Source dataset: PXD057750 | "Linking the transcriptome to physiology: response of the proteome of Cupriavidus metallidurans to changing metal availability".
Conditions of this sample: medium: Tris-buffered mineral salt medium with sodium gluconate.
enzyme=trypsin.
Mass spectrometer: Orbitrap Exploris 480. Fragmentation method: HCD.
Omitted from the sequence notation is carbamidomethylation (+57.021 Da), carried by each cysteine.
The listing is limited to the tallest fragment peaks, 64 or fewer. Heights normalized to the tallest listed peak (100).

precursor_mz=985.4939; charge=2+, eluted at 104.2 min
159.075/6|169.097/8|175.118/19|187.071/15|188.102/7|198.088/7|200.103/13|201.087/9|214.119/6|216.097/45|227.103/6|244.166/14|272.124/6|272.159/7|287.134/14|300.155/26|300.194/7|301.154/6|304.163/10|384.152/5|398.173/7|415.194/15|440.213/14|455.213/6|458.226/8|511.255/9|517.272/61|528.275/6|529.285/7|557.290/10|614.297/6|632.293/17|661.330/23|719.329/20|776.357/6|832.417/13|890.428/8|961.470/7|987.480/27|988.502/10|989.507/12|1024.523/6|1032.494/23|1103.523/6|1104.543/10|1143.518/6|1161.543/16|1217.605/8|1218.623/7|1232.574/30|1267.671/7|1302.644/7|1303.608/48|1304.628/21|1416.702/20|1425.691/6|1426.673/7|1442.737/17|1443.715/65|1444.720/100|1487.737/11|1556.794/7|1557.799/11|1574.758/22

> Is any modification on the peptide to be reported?
No modifications to list.

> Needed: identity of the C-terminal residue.
R, arginine.

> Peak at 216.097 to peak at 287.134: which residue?
The observed gap, 71.037, agrees with the residue mass of alanine (A), 71.037.

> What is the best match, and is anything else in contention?
NTAQLPELDVLDTGAGAER (prob. 98%)

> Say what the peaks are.
175.118 = y(1)+, 304.163 = y(2)+, 661.330 = y(7)+, 776.357 = y(8)+, 988.502 = y(10)+, 1103.523 = y(11)+, 1442.737 = y(14)+, 216.097 = b(2)+, 287.134 = b(3)+, 415.194 = b(4)+, 528.275 = b(5)+, 1425.691 = y(14)-NH3+, 198.088 = b(2)-H2O+, 398.173 = b(4)-NH3+, 511.255 = b(5)-NH3+, 188.102 = a(2)+, 200.103 = AGA internal, 455.213 = PELD internal